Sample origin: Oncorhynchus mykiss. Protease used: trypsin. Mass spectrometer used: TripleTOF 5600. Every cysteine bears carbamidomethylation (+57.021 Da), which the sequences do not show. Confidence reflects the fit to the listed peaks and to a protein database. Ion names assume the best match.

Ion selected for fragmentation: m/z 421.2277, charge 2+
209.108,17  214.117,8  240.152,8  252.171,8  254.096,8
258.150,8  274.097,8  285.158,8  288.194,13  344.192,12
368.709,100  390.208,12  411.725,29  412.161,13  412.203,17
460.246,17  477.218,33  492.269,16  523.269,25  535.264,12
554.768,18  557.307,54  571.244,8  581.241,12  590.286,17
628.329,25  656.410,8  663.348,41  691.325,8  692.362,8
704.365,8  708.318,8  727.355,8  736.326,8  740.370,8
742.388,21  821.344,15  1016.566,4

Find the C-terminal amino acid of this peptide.
Arginine, R.

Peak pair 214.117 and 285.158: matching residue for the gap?
Difference 71.041, in line with alanine (A) (residue mass 71.037).

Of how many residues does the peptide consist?
Peptide length = 8 residues.

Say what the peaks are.
mz,ion
460.246,y4+
557.307,y5+ +P
628.329,y6+ +A
742.388,y7+ +N
214.117,b2+ +VN
285.158,b3+ +A

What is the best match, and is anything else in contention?
#1 VNAPGLDR (confidence 98%)

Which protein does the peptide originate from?
Cadherin-1 (A0A8C7QRC8), residues 333 to 340; the same sequence is also encoded elsewhere (other genes: 12).

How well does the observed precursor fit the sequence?
The m/z calculates to 421.2300, so the error is -5.4 ppm.

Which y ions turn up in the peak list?
y4, y5, y6 and y7.

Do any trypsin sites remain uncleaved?
Count: 0.